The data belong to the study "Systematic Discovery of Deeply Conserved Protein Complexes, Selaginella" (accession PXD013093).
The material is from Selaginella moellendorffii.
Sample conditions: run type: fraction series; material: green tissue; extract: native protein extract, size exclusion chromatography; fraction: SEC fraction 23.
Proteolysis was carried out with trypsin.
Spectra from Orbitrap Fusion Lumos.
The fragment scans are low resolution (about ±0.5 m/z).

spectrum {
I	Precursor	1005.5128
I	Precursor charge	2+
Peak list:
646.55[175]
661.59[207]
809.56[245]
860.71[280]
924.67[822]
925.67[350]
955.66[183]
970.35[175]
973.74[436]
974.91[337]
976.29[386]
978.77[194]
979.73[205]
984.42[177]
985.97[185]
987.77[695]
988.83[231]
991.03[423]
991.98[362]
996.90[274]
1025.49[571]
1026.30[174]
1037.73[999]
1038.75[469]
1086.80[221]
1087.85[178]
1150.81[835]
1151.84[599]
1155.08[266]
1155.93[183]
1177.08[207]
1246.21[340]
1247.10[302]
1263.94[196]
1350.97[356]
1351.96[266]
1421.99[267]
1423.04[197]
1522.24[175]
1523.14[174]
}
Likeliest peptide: LQEAFASLILDYNELDR
How sure: high
Chemical formula: C90H140N22O30
Monoisotopic mass: 2009.0106 Da
Mass error: +0.2 ppm
Matched intensity: 58%
From protein: Uncharacterized protein JAR1L3-2 (JAR1L3-2, D8R231)
Residues: 235-251
Species: Selaginella moellendorffii
Order not fixed by the main ion series: L1-F5, N13-R17
What each peak is: 646.55 = y5 | 809.56 = y6 | 860.71 = b8 | 924.67 = y7 | 925.67 = y7 M+1 | 955.66 = b9-18 | 973.74 = b9 | 974.91 = b9 M+1 | 996.90 = precursor-18(2+) | 1037.73 = y8 | 1038.75 = y8 M+1 | 1086.80 = b10 | 1087.85 = b10 M+1 | 1150.81 = y9 | 1151.84 = y9 M+1 | 1263.94 = y10 | 1350.97 = y11 | 1351.96 = y11 M+1 | 1421.99 = y12 | 1423.04 = y12 M+1